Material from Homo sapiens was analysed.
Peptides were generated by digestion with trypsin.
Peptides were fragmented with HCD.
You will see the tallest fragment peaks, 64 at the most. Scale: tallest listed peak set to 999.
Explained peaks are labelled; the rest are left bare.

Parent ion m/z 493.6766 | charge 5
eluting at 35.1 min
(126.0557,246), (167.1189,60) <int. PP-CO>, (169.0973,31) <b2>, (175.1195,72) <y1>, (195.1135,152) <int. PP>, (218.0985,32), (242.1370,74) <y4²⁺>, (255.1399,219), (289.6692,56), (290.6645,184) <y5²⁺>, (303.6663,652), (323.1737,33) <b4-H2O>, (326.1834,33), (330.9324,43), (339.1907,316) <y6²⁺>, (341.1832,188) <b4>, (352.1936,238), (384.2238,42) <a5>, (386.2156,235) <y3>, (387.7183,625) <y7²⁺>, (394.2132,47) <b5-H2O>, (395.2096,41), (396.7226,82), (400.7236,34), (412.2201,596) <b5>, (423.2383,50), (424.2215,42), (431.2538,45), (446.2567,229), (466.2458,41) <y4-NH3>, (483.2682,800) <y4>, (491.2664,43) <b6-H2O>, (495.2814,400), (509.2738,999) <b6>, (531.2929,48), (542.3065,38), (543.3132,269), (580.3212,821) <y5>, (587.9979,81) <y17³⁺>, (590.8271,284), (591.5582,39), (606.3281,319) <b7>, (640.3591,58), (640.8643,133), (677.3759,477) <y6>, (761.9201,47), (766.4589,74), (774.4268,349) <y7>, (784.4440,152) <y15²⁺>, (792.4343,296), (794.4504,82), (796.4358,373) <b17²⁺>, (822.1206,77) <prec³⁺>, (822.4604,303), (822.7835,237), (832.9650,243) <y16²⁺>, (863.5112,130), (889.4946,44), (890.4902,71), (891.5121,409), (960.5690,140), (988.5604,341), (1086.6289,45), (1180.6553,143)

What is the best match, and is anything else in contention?
1. APTAAPPPPPPSRPSVAVPPPPPNR	secure, 98%

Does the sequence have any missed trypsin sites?
No missed cleavages.

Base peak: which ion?
m/z 509.2738 represents b6, namely the first 6 residues (APTAAP), charge 1+.

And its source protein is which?
Actin nucleation-promoting factor WASL (WASL, O00401), residues 317 to 341.

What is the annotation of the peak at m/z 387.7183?
The ion observed at m/z 387.7183 is y7²⁺. It represents the last 7 residues (PPPPPNR), charge 2+.